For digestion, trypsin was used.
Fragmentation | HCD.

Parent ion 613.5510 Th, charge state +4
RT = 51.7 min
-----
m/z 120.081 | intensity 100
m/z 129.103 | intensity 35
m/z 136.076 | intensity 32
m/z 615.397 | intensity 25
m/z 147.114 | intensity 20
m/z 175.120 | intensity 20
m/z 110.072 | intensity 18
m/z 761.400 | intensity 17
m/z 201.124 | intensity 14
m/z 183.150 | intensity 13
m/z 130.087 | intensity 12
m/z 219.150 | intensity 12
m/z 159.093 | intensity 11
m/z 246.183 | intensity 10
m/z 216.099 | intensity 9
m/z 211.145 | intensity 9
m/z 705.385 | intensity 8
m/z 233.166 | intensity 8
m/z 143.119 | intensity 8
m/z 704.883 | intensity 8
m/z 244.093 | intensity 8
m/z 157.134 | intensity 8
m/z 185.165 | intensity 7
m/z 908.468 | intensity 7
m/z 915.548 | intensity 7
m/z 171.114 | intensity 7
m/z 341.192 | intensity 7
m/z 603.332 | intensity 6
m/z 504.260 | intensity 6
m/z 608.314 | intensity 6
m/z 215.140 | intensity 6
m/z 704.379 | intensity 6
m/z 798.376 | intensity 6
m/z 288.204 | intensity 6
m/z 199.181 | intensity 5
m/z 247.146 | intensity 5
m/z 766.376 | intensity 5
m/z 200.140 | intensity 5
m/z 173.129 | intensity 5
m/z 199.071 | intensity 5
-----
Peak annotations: y1 +K (147.114), y3 +HG (341.192), y4 +Y (504.260), y5 +V (603.332), y6 +T (704.379), y7 +G (761.400), y8 +F (908.468), b2 +NE (244.093), y1-H2O (129.103), y1-NH3 (130.087), a2 (216.099), LG-CO internal (143.119), LG internal (171.114), TV-CO internal (173.129), TV internal (201.124), immonium H (110.072), immonium F (120.081), immonium Y (136.076)
Candidates, best first:
1. NEDLEELRELGSGTFGTVYHGK, 90%
Matched intensity: 62% | Backbone bonds with an ion: 8 of 21 | Measured neutral mass: 2450.175 Da